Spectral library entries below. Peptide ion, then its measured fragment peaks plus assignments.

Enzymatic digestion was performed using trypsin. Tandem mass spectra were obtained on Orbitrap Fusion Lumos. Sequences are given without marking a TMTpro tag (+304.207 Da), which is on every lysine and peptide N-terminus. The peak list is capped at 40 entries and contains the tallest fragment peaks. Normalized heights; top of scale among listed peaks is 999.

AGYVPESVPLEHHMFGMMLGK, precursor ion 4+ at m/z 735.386
199.108 67 internal PE-CO
226.815 513
226.832 212
227.102 140 internal PE
230.169 92
296.123 319 internal PES-H2O
314.133 165 internal PES
395.192 74
433.273 209 b2
451.318 211 y1
475.220 88
508.341 629 y2
538.339 138
568.343 146 a3
596.335 841 b3
614.302 113 internal PLEHH
621.424 346 y3
667.409 83 a4
688.397 124
695.403 999 b4
708.084 90
714.094 150
745.340 64 internal PLEHHM
752.464 99 y4
861.455 74
916.467 196 y13++
916.971 303 y13++ 13C
929.544 126
940.532 88 y6
990.522 99 b7-H2O
1008.527 82 b7
1009.527 88 y15++
1029.021 67
1087.593 78 y7
1094.541 68
1118.609 67
1123.063 79
1328.737 102
1356.693 76
2981.606 78
P(correct): 99%

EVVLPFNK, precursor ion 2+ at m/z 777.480
226.824 96
230.169 77
232.176 26
305.214 94 tag ion
388.287 66
392.247 20
405.245 23 y4++
406.261 47 a1
434.256 358 b1
451.319 149 y1
505.329 61 a2
533.324 372 b2
565.361 141 y2
578.313 20
580.316 37
604.398 68 a3
631.398 24
632.393 637 b3
637.342 23
648.346 40
650.345 59
654.365 108
712.430 49 y3
717.483 56 a4
745.476 668 b4
767.446 24
792.458 39 y4-NH3
809.482 999 y4
922.566 222 y5
989.593 32 b6
1021.635 88 y6
1103.647 26 b7
1104.629 22
1120.696 51 y7
1249.743 24
1324.783 34
1381.804 41
1392.820 106
1394.810 142
1398.833 294
P(correct): 99%

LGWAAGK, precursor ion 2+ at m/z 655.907
226.813 105
226.829 123
230.170 179
232.176 41
233.186 30
304.230 26
305.214 200 tag ion
388.289 45
390.304 213 a1
418.298 463 b1
451.320 130 y1
475.320 229 b2
508.342 387 y2
579.378 400 y3
617.408 23
633.404 236 a3
650.415 333 y4
661.399 279 b3
664.351 24
704.438 46 a4
731.432 19
732.437 362 b4
734.380 26
736.392 30
738.398 57
803.473 278 b5
836.495 107 y5
860.493 100 b6
878.504 51
893.515 422 y6
926.524 34
1000.570 39
1006.599 134
1078.641 31
1081.644 103
1137.674 51
1149.675 349
1151.670 408
1153.681 371
1155.687 999
P(correct): 99%

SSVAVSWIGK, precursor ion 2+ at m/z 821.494
226.810 65
226.825 418
230.169 212
232.176 59
241.081 75
305.214 164 tag ion
392.245 187 b1
451.319 256 y1
479.278 201 b2
508.340 999 y2
550.350 142 a3
560.334 62 b3-H2O
578.345 359 b3
621.427 375 y3
649.383 729 b4
694.402 59
720.452 65 a5
748.450 662 b5
807.500 324 y4
812.488 180 parent-H2O++
817.472 192 b6-H2O
835.482 515 b6
857.427 90
894.534 577 y5
959.557 54
993.590 228
1003.550 222 b7-H2O
1021.560 209 b7
1064.639 235 y7
1134.646 259 b8
1191.669 61 b9
1250.732 90 y9
1337.766 103
1412.815 95
1466.839 56
1468.840 70
1480.846 257
1482.841 208
1484.853 479
1486.859 657
P(correct): 99%